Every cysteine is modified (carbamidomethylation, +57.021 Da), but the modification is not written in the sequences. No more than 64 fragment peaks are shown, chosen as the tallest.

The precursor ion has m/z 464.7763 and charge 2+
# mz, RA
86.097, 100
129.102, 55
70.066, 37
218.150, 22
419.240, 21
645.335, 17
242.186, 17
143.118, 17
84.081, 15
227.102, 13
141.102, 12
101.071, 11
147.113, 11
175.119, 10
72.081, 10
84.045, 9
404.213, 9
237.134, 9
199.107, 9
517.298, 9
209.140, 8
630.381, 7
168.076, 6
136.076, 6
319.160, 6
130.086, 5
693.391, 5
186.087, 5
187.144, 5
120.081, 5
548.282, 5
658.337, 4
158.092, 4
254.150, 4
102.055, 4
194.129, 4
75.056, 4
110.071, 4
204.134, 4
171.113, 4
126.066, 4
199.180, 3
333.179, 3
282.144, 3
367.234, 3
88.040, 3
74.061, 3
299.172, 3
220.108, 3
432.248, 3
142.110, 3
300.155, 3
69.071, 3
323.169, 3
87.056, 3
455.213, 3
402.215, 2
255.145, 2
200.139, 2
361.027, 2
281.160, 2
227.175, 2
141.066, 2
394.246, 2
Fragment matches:
y1 +K: 147.113
y2 +A: 218.150
y3 +D: 333.179
y4 +A: 404.213
y5 +L: 517.298
y6 +L: 630.381
b2 +QG: 186.087
b3 +I: 299.172
y1-H2O: 129.102
y1-NH3: 130.086
y2-H2O: 200.139
b2-H2O: 168.076
b3-H2O: 281.160
b3-NH3: 282.144
b4-H2O: 394.246
b7-H2O: 693.391
a1: 101.071
a2: 158.092
LAD internal: 300.155
Q-NH3 immonium: 84.045
K-NH3 immonium: 84.081
L/I immonium: 86.097
D immonium: 88.040
Proposed sequence: QGILLADAK
Assignment confidence: 0.99
Not ruled out: none found
Modified residues: none; Elemental formula: C41H73N11O13; Calculated monoisotopic mass: 927.5389 Da; Error: -1.0 ppm; Share of listed intensity explained: 51%; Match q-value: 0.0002; Protein: Quorum-sensing regulator protein G (qseG, P0AD45); Taxon: Escherichia coli; Order not shown by the fragments: Q1-G2

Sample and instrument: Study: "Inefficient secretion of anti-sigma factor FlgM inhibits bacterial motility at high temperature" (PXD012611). The sample is from Escherichia coli. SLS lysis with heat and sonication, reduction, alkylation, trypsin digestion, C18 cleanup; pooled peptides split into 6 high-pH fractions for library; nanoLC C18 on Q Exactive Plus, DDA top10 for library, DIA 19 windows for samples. Experimental condition: run type: fraction series; material: cells; pool: peptides of all growth temperatures (37°C and 42°C); extract: high pH reversed-phase peptide fraction. The digestion used trypsin.